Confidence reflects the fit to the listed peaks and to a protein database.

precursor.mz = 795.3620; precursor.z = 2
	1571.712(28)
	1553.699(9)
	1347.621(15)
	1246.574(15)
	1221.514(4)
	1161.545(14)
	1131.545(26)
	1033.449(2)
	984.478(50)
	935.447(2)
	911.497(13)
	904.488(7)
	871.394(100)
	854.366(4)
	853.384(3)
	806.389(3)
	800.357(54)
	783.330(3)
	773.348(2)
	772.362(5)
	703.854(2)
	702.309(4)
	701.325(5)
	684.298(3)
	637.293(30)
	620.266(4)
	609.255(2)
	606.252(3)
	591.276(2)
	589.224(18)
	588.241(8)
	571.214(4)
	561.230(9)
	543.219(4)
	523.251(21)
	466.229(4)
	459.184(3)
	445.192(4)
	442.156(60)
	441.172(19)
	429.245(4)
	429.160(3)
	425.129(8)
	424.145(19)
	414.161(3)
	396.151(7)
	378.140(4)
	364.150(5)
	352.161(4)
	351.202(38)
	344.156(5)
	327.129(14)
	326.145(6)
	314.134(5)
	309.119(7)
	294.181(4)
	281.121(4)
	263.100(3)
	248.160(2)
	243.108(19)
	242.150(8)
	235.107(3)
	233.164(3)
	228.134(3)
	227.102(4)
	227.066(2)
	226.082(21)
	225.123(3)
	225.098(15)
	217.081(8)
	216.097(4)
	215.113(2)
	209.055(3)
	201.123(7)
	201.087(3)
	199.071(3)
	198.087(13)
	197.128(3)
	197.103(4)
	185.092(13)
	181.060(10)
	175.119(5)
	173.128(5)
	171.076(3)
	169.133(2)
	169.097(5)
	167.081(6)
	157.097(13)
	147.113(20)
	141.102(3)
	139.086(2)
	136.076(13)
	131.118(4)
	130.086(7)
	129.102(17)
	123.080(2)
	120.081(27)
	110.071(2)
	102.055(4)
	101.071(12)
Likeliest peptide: QNTDFLAYNGDGFK (99%)
Theoretical neutral mass: 1588.7158 Da
Precursor mass error: -4.0 ppm
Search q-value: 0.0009
Observed mass: 1588.709 Da
Order taken from the database: Q1-N2
Ion assignments: 101.07 (a1), 120.08 (imm F), 129.10 (y1-H2O), 130.09 (y1-NH3), 136.08 (imm Y), 147.11 (y1), 198.09 (internal-NT-H2O), 199.07 (internal-TD-H2O), 215.11 (a2), 216.10 (internal-NT), 217.08 (internal-TD), 225.10 (b2-H2O), 226.08 (b2-NH3), 235.11 (internal-AY), 243.11 (b2), 294.18 (y2), 326.15 (b3-H2O), 327.13 (b3-NH3), 344.16 (b3), 351.20 (y3), 364.15 (internal-TDF), 441.17 (b4-H2O), 442.16 (b4-NH3), 459.18 (b4), 466.23 (y4), 523.25 (y5), 588.24 (b5-H2O), 589.22 (b5-NH3), 606.25 (b5), 620.27 (y6-NH3), 637.29 (y6), 701.33 (b6-H2O), 702.31 (b6-NH3), 772.36 (b7-H2O), 773.35 (b7-NH3), 783.33 (y7-NH3), 800.36 (y7), 853.38 (y8-H2O), 854.37 (y8-NH3), 871.39 (y8), 984.48 (y9), 1131.55 (y10), 1221.51 (b11-H2O), 1246.57 (y11), 1347.62 (y12)

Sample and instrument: The specimen is from Nicotiana benthamiana. The sample: material: leaf; extract: streptavidin-enriched biotinylated proteins; treatment: biotin labelling; method: Q Exactive HF, top7; pooled peak list. Cleaved with trypsin. Fragments with a clear isotope pattern were recalculated as singly charged ions.